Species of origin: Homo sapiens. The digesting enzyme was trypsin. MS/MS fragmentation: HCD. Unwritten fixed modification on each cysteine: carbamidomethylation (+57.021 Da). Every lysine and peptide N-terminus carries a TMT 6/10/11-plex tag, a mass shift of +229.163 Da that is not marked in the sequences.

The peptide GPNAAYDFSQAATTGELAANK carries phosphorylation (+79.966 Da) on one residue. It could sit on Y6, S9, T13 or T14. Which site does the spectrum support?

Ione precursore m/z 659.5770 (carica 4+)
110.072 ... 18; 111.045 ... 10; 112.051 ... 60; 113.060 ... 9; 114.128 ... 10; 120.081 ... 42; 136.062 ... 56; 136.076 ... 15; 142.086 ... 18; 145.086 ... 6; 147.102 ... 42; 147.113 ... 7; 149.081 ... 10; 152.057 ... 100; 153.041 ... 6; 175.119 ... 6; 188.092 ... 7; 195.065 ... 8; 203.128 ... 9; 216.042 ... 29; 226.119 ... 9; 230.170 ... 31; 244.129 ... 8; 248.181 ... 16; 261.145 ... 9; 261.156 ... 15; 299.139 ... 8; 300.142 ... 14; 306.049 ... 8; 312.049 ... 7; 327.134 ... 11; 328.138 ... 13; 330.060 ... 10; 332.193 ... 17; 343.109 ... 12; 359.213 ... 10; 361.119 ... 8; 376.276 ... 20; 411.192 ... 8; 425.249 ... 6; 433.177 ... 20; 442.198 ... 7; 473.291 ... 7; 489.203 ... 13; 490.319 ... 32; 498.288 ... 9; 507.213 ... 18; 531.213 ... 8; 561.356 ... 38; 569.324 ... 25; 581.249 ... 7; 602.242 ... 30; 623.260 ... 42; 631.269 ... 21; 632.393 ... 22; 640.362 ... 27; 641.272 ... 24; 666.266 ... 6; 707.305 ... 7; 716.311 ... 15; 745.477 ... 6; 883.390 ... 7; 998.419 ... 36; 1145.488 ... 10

Looking at b6 at 883.390, b7 at 998.419 and b8 at 1145.488, the match is with Y6, not with S9. b6 at 883.390, b7 at 998.419 and b8 at 1145.488 can be matched with the modification on Y6, but not with it on T13. The modification must be on Y6, not on T14, to fit b6 at 883.390, b7 at 998.419 and b8 at 1145.488. Site = Y6; peptide = GPNAAY(+79.97)DFSQAATTGELAANK.

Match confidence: 99%
Peak annotations: 120.081 imm. F | 561.356 y3 | 998.419 b7 | 490.319 y2 | 230.170 tag ion | 216.042 imm. Y(ph) | 640.362 b5 | 569.324 b4 | 632.393 y4 | 376.276 y1 | 136.076 imm. Y | 1145.488 b8 | 498.288 b3 | 226.119 AAT-H2O internal | 244.129 AAT internal | 883.390 b6 | 473.291 y2-NH3 | 745.477 y5